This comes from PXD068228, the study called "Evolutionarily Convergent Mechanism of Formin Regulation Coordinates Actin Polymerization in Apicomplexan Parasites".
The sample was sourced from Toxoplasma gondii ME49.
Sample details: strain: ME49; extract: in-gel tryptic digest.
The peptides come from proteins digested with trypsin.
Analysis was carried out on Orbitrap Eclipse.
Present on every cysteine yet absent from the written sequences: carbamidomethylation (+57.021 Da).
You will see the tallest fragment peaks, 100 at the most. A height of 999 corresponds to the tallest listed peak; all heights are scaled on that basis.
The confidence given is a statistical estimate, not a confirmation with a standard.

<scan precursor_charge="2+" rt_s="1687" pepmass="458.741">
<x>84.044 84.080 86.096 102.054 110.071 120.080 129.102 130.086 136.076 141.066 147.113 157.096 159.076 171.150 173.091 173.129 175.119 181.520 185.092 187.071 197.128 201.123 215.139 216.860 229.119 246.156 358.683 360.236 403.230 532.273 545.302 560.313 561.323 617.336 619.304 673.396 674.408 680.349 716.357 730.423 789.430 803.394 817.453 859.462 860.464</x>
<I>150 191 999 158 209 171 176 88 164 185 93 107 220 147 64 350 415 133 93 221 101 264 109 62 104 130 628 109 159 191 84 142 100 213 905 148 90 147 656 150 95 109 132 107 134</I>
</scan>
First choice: LSPSELDR
Est. probability: 0.99
Other contenders: none
Molecular formula: C38H65N11O15
Calculated monoisotopic mass: 915.4662 Da
Intensity explained: 56%
Backbone bonds with an ion: 6 of 7
From protein: HECT-domain (Ubiquitin-transferase) domain-containing protein (TGME49_280660, S8GMU2)
Location: 2423-2430
Protein's organism: Toxoplasma gondii
Neutral mass: 915.467 Da
Residues whose order the peaks leave open: L6-D7
Assigned peaks:
86.096 → immonium L/I
619.304 → y5
716.357 → y6
358.683 → y6++
175.119 → y1
173.129 → a2
201.123 → b2
532.273 → y4
403.230 → y3
102.054 → immonium E
84.044 → immonium E-H2O
803.394 → y7
157.096 → int SP-CO
229.119 → int LD
185.092 → int SP